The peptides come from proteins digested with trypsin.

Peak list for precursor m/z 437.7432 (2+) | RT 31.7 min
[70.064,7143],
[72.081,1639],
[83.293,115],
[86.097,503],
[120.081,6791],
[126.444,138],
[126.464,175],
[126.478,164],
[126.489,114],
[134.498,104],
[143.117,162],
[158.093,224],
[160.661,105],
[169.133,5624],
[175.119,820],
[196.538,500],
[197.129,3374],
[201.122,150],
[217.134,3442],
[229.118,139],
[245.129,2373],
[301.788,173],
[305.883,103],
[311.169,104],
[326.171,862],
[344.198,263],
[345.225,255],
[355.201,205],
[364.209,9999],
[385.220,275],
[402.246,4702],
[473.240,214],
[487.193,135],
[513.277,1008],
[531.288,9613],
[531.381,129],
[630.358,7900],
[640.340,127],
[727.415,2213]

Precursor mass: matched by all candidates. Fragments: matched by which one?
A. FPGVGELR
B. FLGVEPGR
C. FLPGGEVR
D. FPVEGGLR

Answer D: FPVEGGLR. b and y ions matched to peaks: 5 for A, 3 for B, 3 for C and 10 for D.

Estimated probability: 0.99
Peak assignments:
y7++: 364.209
y5: 531.288
y6: 630.358
P immonium: 70.064
F immonium: 120.081
internal-PV-CO: 169.133
y4: 402.246
a2: 217.134
internal-PV: 197.129
b2: 245.129
y7: 727.415
V immonium: 72.081
y5-H2O: 513.277
internal-PVE: 326.171
y1: 175.119
L/I immonium: 86.097
y4-NH3: 385.220
b3: 344.198
y3: 345.225
y1-NH3: 158.093
b4: 473.240
y7-H2O++: 355.201
internal-VE-CO: 201.122
internal-VE: 229.118